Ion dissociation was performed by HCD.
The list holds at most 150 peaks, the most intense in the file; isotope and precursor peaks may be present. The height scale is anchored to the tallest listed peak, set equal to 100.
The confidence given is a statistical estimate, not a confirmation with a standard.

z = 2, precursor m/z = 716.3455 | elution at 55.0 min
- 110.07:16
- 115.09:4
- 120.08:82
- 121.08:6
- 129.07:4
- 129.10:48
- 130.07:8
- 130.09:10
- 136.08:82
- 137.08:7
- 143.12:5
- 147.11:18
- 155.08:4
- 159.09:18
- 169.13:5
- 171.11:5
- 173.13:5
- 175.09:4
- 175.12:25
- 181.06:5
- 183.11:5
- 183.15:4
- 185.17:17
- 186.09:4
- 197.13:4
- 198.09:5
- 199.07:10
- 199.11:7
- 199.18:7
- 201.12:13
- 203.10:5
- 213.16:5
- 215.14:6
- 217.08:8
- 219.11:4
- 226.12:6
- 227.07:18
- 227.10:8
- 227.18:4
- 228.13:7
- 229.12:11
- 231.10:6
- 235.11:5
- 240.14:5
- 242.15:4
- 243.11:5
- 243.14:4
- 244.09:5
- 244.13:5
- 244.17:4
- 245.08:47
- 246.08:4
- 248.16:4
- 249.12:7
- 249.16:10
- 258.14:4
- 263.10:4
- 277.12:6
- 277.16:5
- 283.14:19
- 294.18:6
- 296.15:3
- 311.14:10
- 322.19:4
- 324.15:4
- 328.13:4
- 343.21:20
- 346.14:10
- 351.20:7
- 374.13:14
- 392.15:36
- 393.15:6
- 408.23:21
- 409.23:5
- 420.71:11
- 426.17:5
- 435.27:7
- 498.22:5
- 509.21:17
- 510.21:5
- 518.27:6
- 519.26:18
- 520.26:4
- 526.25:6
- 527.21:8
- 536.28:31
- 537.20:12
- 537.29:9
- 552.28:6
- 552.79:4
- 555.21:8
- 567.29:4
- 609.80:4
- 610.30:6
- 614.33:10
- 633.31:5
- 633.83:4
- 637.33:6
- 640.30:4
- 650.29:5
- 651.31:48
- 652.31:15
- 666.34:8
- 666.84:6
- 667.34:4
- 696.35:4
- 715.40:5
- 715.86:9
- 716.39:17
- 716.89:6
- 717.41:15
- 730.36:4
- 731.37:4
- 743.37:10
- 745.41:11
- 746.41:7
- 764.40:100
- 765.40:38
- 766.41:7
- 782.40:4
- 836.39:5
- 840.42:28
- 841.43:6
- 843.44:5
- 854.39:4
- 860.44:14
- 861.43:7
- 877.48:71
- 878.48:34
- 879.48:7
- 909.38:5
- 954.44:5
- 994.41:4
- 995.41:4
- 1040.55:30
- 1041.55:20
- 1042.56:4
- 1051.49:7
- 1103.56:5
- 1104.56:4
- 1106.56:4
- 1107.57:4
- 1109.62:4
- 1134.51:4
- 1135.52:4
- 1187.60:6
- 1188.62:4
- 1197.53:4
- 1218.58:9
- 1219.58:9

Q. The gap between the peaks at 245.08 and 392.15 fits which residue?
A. The two peaks differ by 147.07; this matches phenylalanine (F), residue mass 147.07.

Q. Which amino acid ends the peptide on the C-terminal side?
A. Lysine, symbol K.

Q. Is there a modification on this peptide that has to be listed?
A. Modifications to report: none.

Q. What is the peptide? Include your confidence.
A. EDFYILDQGGFK - 99%

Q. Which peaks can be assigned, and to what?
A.
| m/z | ion |
|---|---|
| 120.08 | Imm-F |
| 121.08 | Imm-F iso1 |
| 129.10 | y1-H2O |
| 130.09 | y1-NH3 |
| 136.08 | Imm-Y |
| 137.08 | Imm-Y iso1 |
| 147.11 | y1 |
| 186.09 | int QG |
| 199.18 | int IL-CO |
| 201.12 | int LD-CO |
| 217.08 | a2 |
| 227.07 | b2-H2O |
| 227.18 | int IL |
| 229.12 | int LD |
| 235.11 | int DF-CO |
| 243.11 | int QGG |
| 244.09 | int DQ |
| 245.08 | b2 |
| 246.08 | b2 iso1 |
| 263.10 | int DF |
| 277.16 | y2-NH3 |
| 283.14 | int FY-CO |
| 294.18 | y2 |
| 311.14 | int FY |
| 351.20 | y3 |
| 374.13 | b3-H2O |
| 392.15 | b3 |
| 393.15 | b3 iso1 |
| 408.23 | y4 |
| 409.23 | y4 iso1 |
| 426.17 | int DFY |
| 519.26 | y5-NH3 |
| 520.26 | y5-NH3 iso1 |
| 527.21 | a4 |
| 536.28 | y5 |
| 537.20 | b4-H2O |
| 537.29 | y5 iso1 |
| 555.21 | b4 |
| 651.31 | y6 |
| 652.31 | y6 iso1 |
| 764.40 | y7 |
| 765.40 | y7 iso1 |
| 877.48 | y8 |
| 878.48 | y8 iso1 |
| 879.48 | y8 iso2 |
| 1040.55 | y9 |
| 1041.55 | y9 iso1 |
| 1042.56 | y9 iso2 |

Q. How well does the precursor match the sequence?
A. Compared with the calculated m/z (716.3432), the error amounts to +3.2 ppm.

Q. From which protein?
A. Villin-like protein (VILL, O15195), residues 281 to 292.

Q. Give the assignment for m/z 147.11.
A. The peak at m/z 147.11 comes from y1, that is, the last residue (K), charge 1+.

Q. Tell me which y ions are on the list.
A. y1, y2, y3, y4, y5, y6, y7, y8 and y9.